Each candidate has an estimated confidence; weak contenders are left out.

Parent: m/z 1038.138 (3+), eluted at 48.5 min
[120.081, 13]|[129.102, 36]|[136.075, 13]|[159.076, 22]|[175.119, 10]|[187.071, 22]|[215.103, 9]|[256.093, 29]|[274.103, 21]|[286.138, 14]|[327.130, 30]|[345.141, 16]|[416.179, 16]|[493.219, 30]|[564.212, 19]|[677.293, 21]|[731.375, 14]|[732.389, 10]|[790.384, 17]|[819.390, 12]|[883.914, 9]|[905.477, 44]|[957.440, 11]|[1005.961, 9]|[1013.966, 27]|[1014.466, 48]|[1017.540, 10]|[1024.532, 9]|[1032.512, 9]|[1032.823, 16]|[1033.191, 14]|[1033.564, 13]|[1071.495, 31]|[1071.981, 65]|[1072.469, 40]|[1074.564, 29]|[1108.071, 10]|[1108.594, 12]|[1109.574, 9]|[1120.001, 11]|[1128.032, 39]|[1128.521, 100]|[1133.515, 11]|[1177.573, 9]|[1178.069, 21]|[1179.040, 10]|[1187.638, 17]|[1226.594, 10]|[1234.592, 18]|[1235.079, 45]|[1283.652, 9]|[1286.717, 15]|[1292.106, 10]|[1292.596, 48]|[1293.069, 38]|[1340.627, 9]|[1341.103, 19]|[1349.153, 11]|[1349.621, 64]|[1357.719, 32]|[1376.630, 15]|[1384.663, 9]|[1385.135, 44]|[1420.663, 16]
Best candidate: DASAANDNVIDNFEQIFRHYSPDTNCR (0.90)
Explained intensity: 30%; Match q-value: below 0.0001; Protein's organism: Akkermansia muciniphila; Precursor neutral mass: 3111.392 Da; Residues whose order the peaks leave open: D1-A2, N12-D23, T24-C26
Ions assigned: {"175.119": "y1", "493.219": "y4", "1013.966": "y16^2+", "1071.495": "y17^2+", "1128.032": "y18^2+", "1177.573": "y19^2+", "1234.592": "y20^2+", "1292.106": "y21^2+", "187.071": "b2", "274.103": "b3", "345.141": "b4", "416.179": "b5", "256.093": "b3-H2O", "327.130": "b4-H2O", "159.076": "a2", "120.081": "immonium F", "136.075": "immonium Y", "1014.466": "y16^2+ iso1", "1178.069": "y19^2+ iso1"}

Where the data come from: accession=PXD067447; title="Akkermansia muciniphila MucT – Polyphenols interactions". The analysed material came from Akkermansia muciniphila ATCC BAA-835. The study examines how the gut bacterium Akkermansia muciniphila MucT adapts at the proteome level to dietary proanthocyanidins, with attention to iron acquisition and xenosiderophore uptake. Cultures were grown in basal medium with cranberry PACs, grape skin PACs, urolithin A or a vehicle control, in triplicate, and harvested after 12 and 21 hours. Recorded for this sample: strain: MucT (ATCC BAA-835); material: cells; medium: basal medium; treatment: vehicle control; time: 21 h. Protease: trypsin. These are HCD spectra acquired on Orbitrap Exploris 480.